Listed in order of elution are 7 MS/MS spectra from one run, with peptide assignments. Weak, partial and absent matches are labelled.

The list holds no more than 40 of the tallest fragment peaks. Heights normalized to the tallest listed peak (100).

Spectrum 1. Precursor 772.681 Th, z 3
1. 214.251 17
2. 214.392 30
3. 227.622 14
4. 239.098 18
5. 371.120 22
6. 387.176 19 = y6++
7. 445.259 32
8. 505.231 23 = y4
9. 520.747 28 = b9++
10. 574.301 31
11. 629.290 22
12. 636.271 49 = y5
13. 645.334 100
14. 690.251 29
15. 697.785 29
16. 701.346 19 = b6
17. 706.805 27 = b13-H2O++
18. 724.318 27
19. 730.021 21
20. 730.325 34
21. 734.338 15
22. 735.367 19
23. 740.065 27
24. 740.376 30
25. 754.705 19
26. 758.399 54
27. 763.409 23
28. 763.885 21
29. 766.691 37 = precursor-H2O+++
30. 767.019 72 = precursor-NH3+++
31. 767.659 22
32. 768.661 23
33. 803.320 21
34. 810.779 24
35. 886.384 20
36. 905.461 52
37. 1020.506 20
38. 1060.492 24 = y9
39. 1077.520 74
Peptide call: SQRDLTHSDSESSLHMSDRQ (90%)
Cleavages seen: 6 of 19; From protein: Stromal interaction molecule 1 (STIM1, Q13586); Location: 512-531; Taxon: Homo sapiens

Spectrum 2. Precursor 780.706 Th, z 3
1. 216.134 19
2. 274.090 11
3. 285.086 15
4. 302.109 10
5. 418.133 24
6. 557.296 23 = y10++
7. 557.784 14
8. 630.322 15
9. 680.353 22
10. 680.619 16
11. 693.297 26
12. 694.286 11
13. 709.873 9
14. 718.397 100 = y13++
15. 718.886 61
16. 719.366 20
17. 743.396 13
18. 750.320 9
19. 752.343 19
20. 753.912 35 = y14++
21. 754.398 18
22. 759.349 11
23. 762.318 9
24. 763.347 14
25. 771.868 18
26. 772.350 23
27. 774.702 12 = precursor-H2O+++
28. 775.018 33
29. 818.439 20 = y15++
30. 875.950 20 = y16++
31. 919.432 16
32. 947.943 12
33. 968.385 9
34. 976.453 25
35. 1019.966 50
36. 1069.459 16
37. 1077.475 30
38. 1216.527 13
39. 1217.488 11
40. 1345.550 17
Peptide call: WDSGGSDEAPPKPSRPGYPSPR (90%)
Cleavages seen: 5 of 21; From protein: Focal adhesion kinase 1 (PTK2, Q05397); Location: 703-724; Taxon: Homo sapiens

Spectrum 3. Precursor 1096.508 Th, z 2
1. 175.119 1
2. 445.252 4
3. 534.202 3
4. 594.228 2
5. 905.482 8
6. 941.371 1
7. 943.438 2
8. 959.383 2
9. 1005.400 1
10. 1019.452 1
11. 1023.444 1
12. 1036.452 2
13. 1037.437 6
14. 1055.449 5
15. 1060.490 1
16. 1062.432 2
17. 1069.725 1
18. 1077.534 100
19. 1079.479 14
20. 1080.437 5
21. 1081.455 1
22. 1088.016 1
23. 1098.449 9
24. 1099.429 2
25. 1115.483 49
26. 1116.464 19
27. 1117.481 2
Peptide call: unidentified

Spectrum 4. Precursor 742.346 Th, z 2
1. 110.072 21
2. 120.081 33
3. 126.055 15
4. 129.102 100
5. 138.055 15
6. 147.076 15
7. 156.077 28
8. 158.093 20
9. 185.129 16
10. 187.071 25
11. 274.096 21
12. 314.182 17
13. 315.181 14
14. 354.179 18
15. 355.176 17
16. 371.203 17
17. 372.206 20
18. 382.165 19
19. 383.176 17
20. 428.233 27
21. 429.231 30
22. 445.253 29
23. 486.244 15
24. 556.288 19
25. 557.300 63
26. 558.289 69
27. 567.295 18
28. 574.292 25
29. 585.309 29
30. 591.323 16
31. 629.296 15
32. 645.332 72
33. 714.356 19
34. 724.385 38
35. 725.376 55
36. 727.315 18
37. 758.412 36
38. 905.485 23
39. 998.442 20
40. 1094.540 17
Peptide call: none found

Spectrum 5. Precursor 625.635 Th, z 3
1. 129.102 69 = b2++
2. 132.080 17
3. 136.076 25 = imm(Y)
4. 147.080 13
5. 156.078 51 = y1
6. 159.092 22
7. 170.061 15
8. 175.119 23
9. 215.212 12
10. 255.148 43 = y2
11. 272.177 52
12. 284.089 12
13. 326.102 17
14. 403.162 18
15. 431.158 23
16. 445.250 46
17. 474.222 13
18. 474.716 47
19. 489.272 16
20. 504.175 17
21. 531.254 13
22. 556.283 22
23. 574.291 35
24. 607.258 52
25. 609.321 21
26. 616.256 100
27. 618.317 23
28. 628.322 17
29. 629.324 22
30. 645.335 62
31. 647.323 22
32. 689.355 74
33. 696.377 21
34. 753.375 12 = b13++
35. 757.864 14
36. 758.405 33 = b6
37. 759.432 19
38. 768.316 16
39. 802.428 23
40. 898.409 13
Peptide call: KKRETDYSDGDPLDVH (80%)

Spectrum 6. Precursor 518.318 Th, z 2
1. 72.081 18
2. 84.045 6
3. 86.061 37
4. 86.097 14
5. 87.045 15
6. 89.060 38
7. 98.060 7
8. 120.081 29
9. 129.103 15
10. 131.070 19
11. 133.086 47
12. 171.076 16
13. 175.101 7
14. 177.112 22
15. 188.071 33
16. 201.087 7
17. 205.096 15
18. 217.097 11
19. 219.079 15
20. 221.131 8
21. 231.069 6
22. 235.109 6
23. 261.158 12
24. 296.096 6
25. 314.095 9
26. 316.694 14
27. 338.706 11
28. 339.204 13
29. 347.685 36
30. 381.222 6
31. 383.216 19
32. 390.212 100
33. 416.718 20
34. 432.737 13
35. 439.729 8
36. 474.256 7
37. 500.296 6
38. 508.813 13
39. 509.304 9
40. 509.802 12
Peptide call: no peptide assigned

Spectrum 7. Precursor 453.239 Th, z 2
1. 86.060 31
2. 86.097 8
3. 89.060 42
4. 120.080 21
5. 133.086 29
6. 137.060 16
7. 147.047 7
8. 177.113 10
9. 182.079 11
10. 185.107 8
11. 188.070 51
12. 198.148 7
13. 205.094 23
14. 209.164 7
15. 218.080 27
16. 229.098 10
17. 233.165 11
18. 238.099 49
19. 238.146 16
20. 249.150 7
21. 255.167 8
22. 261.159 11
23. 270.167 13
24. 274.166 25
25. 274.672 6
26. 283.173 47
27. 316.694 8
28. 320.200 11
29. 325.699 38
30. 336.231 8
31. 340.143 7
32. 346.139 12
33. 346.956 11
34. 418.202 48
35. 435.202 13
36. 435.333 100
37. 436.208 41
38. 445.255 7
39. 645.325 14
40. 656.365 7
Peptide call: unassigned

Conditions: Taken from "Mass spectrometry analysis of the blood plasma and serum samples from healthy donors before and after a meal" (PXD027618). Sample: Homo sapiens. Sample conditions: material: blood serum; clinical group: healthy; extract: endogenous peptides (below 10 kDa ultrafiltrate, C18 desalted). No enzymatic digestion preceded the measurement of these peptides. For these measurements the instrument was Q Exactive HF.